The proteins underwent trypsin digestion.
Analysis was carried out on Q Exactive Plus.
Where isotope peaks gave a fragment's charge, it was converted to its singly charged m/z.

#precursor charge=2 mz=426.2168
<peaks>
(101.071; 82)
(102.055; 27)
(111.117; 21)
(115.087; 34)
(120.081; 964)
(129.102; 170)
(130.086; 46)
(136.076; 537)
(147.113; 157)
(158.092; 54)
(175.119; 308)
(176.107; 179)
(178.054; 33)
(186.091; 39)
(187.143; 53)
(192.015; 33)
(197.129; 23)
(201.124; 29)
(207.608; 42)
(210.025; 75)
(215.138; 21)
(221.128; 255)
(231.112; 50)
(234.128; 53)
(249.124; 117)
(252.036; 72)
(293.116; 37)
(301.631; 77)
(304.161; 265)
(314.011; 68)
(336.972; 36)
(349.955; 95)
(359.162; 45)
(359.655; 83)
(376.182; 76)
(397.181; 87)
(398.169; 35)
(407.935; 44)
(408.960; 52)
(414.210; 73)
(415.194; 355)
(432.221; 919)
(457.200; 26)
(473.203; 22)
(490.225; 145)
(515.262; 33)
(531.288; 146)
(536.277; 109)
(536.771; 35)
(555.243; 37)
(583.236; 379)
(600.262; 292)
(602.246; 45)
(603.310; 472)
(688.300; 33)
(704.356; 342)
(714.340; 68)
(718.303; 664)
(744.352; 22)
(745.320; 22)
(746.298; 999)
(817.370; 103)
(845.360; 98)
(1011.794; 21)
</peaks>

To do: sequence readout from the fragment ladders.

The neutral mass is 850.419 Da for the 2+ precursor at m/z 426.2168.

Reading from the C-terminal end, the y series starts at water plus a proton (19.018):
y1 147.113: +128.095 = K
y3 376.182: +229.069 = maybe D + N; order not shown
y4 490.225: +114.043 = N
y5 603.310: +113.085 = L/I
y6 704.356: +101.046 = T
Remaining mass between the last y ion and MH+: 147.07 = F

Result: FTLN<229.069>K, incomplete where a mass is shown. L = Leu or Ile.

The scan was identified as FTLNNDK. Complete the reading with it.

229.069 Da is ND, whose residues add up to 229.070.
Its calculated mass is 850.418 Da, and the precursor gives 850.419.

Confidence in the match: confident, 99%
Annotation:
120.081  imm. F
129.102  y1-H2O
130.086  y1-NH3
147.113  y1
221.128  a2
231.112  b2-H2O
249.124  b2
376.182  y3
473.203  y4-NH3
490.225  y4
603.310  y5
688.300  b6-NH3
704.356  y6